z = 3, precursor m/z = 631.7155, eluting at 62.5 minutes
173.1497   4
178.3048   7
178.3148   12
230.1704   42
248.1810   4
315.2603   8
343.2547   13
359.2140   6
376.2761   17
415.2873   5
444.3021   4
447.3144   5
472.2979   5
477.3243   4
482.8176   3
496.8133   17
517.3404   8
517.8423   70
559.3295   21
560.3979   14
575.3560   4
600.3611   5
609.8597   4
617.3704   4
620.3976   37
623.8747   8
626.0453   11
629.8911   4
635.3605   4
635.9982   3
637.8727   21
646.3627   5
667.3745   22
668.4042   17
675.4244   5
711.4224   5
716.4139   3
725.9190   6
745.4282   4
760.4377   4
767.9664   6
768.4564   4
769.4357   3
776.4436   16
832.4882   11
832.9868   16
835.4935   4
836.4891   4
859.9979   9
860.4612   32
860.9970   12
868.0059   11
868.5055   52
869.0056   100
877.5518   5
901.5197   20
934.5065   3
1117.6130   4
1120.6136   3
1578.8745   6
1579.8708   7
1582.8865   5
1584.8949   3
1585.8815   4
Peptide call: (tmt)-ELYK(tmt)PEDLAK(tmt) (prob. 0.99)
PTMs: a TMT 6/10/11-plex tag on the N-terminus, a TMT 6/10/11-plex tag on K4 and a TMT 6/10/11-plex tag on K10; Elemental formula: C79[13C]12H148N15[15N]3O24; Monoisotopic mass: 1892.1228 Da; Error: +1.0 ppm; Explained intensity: 24%; Backbone bonds with an ion: 8 of 9; Measured neutral mass: 1892.125 Da; Order taken from the database: P5-E6
Assignments: cleaved tag at 230.1704; b7++ at 667.3745; y6 at 901.5197; y1 at 376.2761; b4++ at 496.8133; y3 at 560.3979; p-NH3+++ at 626.0453; y9++ at 767.9664; b1 at 359.2140; b2 at 472.2979; y8++ at 711.4224; y2 at 447.3144; y4 at 675.4244; b6++ at 609.8597; y7++ at 629.8911; a2 at 444.3021; b3 at 635.3605
Apparently also in the isolation window: (tmt)-ITDSVDGK(tmt)PFK(tmt), charge 3, m/z 632.05; its peaks: b3 at 559.3295; y3 at 620.3976; b4 at 646.3627; b5 at 745.4282; b6 at 860.4612

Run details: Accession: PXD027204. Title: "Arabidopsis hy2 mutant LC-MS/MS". Organism of origin: Arabidopsis thaliana. Enzyme: trypsin. Spectra from Orbitrap Fusion Lumos, fragmentation method HCD.